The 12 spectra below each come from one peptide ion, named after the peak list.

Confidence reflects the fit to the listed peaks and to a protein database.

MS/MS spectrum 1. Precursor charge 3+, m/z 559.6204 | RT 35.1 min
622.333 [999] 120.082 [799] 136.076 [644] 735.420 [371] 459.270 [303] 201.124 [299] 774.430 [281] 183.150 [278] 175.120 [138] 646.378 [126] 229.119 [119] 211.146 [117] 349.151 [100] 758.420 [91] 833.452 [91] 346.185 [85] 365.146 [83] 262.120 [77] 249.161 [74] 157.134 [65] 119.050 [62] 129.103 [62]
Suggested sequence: YSNFVSFPLYLNGR
Match confidence: high, 90%
Next best: none found
Mods: none
Measured neutral mass: 1675.839 Da
Interpreted peaks: 120.082 [imm(F)], 136.076 [imm(Y)], 175.120 [y1+], 183.150 [PL-CO internal], 211.146 [PL internal], 262.120 [NF internal], 346.185 [y3+], 349.151 [SNF internal], 365.146 [b3+], 459.270 [y4+], 622.333 [y5+], 735.420 [y6+]

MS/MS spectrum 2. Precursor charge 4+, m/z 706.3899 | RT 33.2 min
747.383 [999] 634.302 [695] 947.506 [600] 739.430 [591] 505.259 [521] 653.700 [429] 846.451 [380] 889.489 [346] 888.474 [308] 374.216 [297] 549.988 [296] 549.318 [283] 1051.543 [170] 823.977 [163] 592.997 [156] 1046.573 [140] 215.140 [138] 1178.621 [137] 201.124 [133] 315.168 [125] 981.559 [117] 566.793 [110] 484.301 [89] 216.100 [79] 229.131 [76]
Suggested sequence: VTNVKVTLRLDTHPAMVTVLEMGAAR
Match confidence: high, 90%
Next best: none found
Mods: none
Measured neutral mass: 2821.530 Da
Interpreted peaks: 201.124 [b2+], 215.140 [TL internal], 216.100 [TN internal], 229.131 [y2-NH3+], 315.168 [b3+], 374.216 [y4+], 505.259 [y5+], 549.318 [b15+++], 592.997 [b16+++], 634.302 [y6+], 739.430 [b13++], 747.383 [y7+], 846.451 [y8+], 947.506 [y9+], 1046.573 [y10+]

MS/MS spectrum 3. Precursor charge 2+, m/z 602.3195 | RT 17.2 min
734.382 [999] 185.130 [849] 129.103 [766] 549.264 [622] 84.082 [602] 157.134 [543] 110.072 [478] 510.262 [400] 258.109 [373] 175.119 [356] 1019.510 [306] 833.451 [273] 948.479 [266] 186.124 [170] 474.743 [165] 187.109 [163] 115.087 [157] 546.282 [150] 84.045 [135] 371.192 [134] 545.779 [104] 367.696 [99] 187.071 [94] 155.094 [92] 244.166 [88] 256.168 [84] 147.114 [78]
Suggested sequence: LAADVGKSGTER
Match confidence: very high, 99%
Next best: none found
Mods: none
Measured neutral mass: 1202.624 Da
Interpreted peaks: 84.045 [imm(E-H2O)], 84.082 [imm(K-NH3)], 157.134 [a2+], 175.119 [y1+], 185.130 [b2+], 186.124 [GK internal], 187.071 [AD internal], 256.168 [b3+], 258.109 [AAD internal], 367.696 [y7++], 371.192 [b4+], 474.743 [y9++], 510.262 [y10++], 545.779 [y11++], 549.264 [y5+], 734.382 [y7+], 833.451 [y8+], 948.479 [y9+], 1019.510 [y10+]

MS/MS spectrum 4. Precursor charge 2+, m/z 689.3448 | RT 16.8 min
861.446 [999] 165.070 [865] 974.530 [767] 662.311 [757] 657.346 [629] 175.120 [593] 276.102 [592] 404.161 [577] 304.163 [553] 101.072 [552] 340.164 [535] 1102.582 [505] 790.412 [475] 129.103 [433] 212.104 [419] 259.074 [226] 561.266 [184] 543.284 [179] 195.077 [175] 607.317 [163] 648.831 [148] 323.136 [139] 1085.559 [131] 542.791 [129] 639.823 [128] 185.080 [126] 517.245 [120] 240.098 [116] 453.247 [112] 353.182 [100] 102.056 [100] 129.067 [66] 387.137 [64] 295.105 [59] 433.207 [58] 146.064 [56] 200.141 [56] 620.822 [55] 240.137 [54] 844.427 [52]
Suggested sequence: M[+15.9949]QQLAKTQEER
Match confidence: very high, 99%
Next best: none found
Mods: oxidation on M1
Measured neutral mass: 1376.675 Da
Interpreted peaks: 101.072 [imm(Q)], 102.056 [imm(E)], 175.120 [y1+], 200.141 [AK internal], 212.104 [b2-CH4SO+], 259.074 [b2-NH3+], 276.102 [b2+], 304.163 [y2+], 340.164 [b3-CH4SO+], 387.137 [b3-NH3+], 404.161 [b3+], 433.207 [y3+], 453.247 [b4-CH4SO+], 517.245 [b4+], 542.791 [y9-H2O++], 543.284 [y9-NH3++], 561.266 [y4+], 607.317 [y10-NH3++], 657.346 [prec-CH4SO++], 662.311 [y5+], 790.412 [y6+], 844.427 [y7-NH3+], 861.446 [y7+], 974.530 [y8+], 1085.559 [y9-NH3+], 1102.582 [y9+]

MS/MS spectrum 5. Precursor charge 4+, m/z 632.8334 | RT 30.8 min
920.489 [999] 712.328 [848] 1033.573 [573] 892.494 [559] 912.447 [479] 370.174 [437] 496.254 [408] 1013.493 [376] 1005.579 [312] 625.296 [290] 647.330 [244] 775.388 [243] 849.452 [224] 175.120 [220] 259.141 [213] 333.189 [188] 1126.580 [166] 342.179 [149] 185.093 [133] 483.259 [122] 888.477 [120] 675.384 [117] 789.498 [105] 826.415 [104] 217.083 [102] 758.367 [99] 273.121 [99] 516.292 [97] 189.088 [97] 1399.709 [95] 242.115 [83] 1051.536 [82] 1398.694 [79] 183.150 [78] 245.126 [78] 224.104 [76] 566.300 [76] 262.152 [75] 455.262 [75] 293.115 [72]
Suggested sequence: LLRYESSALPSGQLTSLSEYASR
Match confidence: very high, 99%
Next best: none found
Mods: none
Measured neutral mass: 2527.304 Da
Interpreted peaks: 175.120 [y1+], 185.093 [PS internal], 189.088 [TS internal], 217.083 [ES internal], 224.104 [PSG-H2O internal], 242.115 [PSG internal], 245.126 [y2-NH3+], 262.152 [y2+], 273.121 [SGQ internal], 293.115 [YE internal], 333.189 [y3+], 370.174 [PSGQ internal], 483.259 [PSGQL internal], 496.254 [y4+], 625.296 [y5+], 647.330 [y12-H2O++], 675.384 [b5+], 712.328 [y6+], 849.452 [b7+], 892.494 [a8+], 912.447 [y8+], 920.489 [b8+], 1005.579 [a9+], 1013.493 [y9+], 1033.573 [b9+], 1126.580 [y10+], 1398.694 [y13+], 1399.709 [y13+ 13C]

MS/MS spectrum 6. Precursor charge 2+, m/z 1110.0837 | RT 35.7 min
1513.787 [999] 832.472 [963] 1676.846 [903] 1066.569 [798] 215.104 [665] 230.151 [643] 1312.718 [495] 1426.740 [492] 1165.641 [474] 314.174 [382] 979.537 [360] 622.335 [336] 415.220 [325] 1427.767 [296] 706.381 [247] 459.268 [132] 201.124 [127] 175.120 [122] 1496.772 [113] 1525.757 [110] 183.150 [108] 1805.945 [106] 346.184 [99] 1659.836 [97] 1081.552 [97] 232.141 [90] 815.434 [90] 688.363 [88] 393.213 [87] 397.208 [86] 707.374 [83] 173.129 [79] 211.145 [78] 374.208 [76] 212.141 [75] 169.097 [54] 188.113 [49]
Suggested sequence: DVVTKYSNFVSFPLYLNGR
Match confidence: very high, 99%
Next best: none found
Mods: none
Measured neutral mass: 2218.153 Da
Interpreted peaks: 173.129 [VT-CO internal], 175.120 [y1+], 183.150 [PL-CO internal], 201.124 [VT internal], 211.145 [PL internal], 212.141 [TK-H2O internal], 215.104 [b2+], 230.151 [TK internal], 232.141 [y2+], 314.174 [b3+], 346.184 [y3+], 374.208 [PLY internal], 393.213 [TKY internal], 397.208 [b4-H2O+], 415.220 [b4+], 459.268 [y4+], 622.335 [y5+], 688.363 [b6-H2O+], 706.381 [b6+], 815.434 [y7-NH3+], 832.472 [y7+], 979.537 [y8+], 1066.569 [y9+], 1165.641 [y10+], 1312.718 [y11+], 1426.740 [y12+], 1496.772 [y13-NH3+], 1513.787 [y13+], 1659.836 [y14-NH3+], 1676.846 [y14+]

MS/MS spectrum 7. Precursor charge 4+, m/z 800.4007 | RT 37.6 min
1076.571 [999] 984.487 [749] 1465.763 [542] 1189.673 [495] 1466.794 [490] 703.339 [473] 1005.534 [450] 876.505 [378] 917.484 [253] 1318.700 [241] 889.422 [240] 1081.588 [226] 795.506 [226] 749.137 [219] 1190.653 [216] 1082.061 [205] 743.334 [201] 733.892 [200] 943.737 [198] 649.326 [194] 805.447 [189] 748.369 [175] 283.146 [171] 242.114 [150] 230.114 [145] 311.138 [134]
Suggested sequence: SAAPGSLGYQWLSDGSGVFEIAEASGVRTGTK
Match confidence: high, 90%
Next best: none found
Mods: none
Measured neutral mass: 3197.574 Da
Interpreted peaks: 230.114 [b3+], 242.114 [PGS internal], 805.447 [y8+], 984.487 [y20++], 1005.534 [y10+], 1076.571 [y11+], 1189.673 [y12+], 1318.700 [y13+], 1465.763 [y14+]

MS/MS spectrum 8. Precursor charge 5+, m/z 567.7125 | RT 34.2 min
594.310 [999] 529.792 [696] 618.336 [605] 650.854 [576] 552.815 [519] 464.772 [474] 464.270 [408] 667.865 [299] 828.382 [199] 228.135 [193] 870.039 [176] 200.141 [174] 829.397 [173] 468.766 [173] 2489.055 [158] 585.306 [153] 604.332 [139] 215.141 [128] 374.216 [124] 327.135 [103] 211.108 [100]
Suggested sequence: VTLRLDTHPAMVTVLEMGAARHFLR
Match confidence: high, 90%
Next best: none found
Mods: none
Measured neutral mass: 2833.526 Da
Interpreted peaks: 215.141 [TL internal], 464.270 [y8++], 464.772 [y8++ 13C], 468.766 [b8++], 529.792 [y9++], 552.815 [b10++], 585.306 [y10-H2O++], 594.310 [y10++], 618.336 [b11++], 650.854 [y11++], 667.865 [b12++]

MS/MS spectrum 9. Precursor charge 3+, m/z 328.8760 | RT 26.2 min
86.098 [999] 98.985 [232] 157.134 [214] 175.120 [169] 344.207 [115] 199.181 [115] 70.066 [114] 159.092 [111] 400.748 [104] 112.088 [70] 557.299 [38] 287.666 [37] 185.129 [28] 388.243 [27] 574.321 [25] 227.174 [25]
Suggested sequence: ALLLWGRR
Match confidence: very high, 99%
Next best: none found
Mods: none
Measured neutral mass: 983.606 Da
Interpreted peaks: 86.098 [imm(L/I)], 112.088 [imm(R-NH3)], 157.134 [a2+], 159.092 [imm(W)], 175.120 [y1+], 185.129 [b2+], 199.181 [LL-CO internal], 227.174 [LL internal], 287.666 [y4++], 344.207 [y5++], 388.243 [y3+], 400.748 [y6++], 557.299 [y4-NH3+], 574.321 [y4+]

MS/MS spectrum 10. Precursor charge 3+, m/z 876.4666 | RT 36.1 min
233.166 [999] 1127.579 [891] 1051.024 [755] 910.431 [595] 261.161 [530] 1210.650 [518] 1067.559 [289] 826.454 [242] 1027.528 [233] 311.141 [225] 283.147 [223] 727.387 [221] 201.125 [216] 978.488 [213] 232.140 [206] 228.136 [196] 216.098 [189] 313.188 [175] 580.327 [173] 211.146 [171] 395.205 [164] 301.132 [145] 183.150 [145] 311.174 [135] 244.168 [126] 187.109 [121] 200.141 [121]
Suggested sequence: LFIGGLNTETNEKALEAVFGKYGR
Match confidence: high, 90%
Next best: none found
Mods: none
Measured neutral mass: 2626.378 Da
Interpreted peaks: 200.141 [KA internal], 216.098 [NT internal], 228.136 [LN internal], 232.140 [y2+], 233.166 [a2+], 261.161 [b2+], 395.205 [y3+], 580.327 [y5+], 727.387 [y6+], 826.454 [y7+], 1127.579 [y21++], 1210.650 [y11+]

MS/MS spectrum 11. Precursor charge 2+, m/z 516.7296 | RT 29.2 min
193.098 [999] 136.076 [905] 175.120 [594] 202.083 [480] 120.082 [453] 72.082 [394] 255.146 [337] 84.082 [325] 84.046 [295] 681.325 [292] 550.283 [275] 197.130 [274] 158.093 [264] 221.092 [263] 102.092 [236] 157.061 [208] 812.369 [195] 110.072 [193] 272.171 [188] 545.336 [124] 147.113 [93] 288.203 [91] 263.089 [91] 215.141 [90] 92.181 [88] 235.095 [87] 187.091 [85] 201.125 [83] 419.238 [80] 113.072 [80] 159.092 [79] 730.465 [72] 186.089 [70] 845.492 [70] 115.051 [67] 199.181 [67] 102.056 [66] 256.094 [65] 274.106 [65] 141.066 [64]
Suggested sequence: GYMMMFPR
Match confidence: very high, 99%
Next best: none found
Mods: none
Measured neutral mass: 1031.445 Da
Interpreted peaks: 120.082 [imm(F)], 136.076 [imm(Y)], 158.093 [y1-NH3+], 175.120 [y1+], 193.098 [a2+], 221.092 [b2+], 235.095 [MM-CO internal], 255.146 [y2-NH3+], 263.089 [MM internal], 272.171 [y2+], 419.238 [y3+], 550.283 [y4+], 681.325 [y5+], 812.369 [y6+]

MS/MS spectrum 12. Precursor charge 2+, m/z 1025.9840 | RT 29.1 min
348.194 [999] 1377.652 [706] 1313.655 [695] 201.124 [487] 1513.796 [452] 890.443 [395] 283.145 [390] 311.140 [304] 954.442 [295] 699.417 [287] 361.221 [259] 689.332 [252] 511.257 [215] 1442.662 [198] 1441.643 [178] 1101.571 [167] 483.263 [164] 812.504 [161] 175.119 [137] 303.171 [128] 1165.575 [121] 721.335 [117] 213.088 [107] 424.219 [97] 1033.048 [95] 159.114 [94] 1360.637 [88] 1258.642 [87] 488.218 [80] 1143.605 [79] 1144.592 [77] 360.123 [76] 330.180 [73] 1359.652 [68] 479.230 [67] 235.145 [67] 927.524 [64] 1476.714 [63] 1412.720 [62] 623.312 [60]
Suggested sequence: SIFYVPDM[+15.9949]KPSM[+15.9949]FDVSR
Match confidence: very high, 99%
Next best: none found
Mods: oxidation on M8 and oxidation on M12
Measured neutral mass: 2049.953 Da
Interpreted peaks: 175.119 [y1+], 201.124 [b2+], 330.180 [b3-H2O+], 348.194 [b3+], 360.123 [PDM[+15.9949] internal], 361.221 [y3+], 483.263 [a4+], 488.218 [PDM[+15.9949]K internal], 511.257 [b4+], 623.312 [y5+], 689.332 [y12-CH4SO++], 721.335 [y12++], 890.443 [y8-CH4SO+], 954.442 [y8+], 1165.575 [y10-CH4SO+], 1377.652 [y12-CH4SO+], 1441.643 [y12+], 1476.714 [y13-CH4SO+]

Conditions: Species sampled: Homo sapiens. Conditions of this sample: strain: HEK293T; material: mitochondrial lysate pull-down; treatment: bait: TRAP1 wild type. Digestion enzyme: trypsin. Instrument: Q Exactive (fragmentation by HCD).